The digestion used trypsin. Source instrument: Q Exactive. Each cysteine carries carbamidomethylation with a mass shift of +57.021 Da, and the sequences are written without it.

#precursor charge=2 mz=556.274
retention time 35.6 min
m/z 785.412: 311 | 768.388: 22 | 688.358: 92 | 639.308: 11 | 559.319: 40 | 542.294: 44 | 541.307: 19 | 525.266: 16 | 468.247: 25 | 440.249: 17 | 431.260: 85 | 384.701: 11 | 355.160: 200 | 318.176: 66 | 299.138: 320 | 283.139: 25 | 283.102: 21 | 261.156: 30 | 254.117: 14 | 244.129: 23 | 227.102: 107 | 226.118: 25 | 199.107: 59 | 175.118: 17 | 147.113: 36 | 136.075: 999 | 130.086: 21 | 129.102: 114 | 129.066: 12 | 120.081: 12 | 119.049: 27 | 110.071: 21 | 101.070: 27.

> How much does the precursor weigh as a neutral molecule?
1110.533 Da. Working: subtract the proton mass 1.00728 from the m/z, then multiply by 2.

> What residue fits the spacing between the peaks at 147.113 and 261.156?
The interval measures 114.043 and matches asparagine (N), residue mass 114.043.

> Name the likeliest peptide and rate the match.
{"YYPEQLGNK": "99%"}

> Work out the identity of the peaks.
y1 (147.113) | y2 (261.156) | y3 (318.176) | y4 (431.260) | y5 (559.319) | y6 (688.358) | y7 (785.412) | y1-H2O (129.102) | y1-NH3 (130.086) | y2-NH3 (244.129) | y5-NH3 (542.294) | y7-NH3 (768.388) | y7-NH3²⁺ (384.701) | a2 (299.138) | int. PE-CO (199.107) | int. PE (227.102) | int. PEQ (355.160) | int. PEQL (468.247) | int. PEQLG (525.266) | int. PEQLGN (639.308) | immonium Q (101.070) | immonium Y (136.075)

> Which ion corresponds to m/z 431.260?
Ion y4 is the peak at m/z 431.260: the last 4 residues (LGNK), charge 1+.

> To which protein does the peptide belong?
VWFA domain-containing protein (HMPREF9195_01818, A0AA87NQQ6, Treponema medium), residues 546 to 554.

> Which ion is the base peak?
That's immonium Y at m/z 136.075, in other words the immonium ion of tyrosine.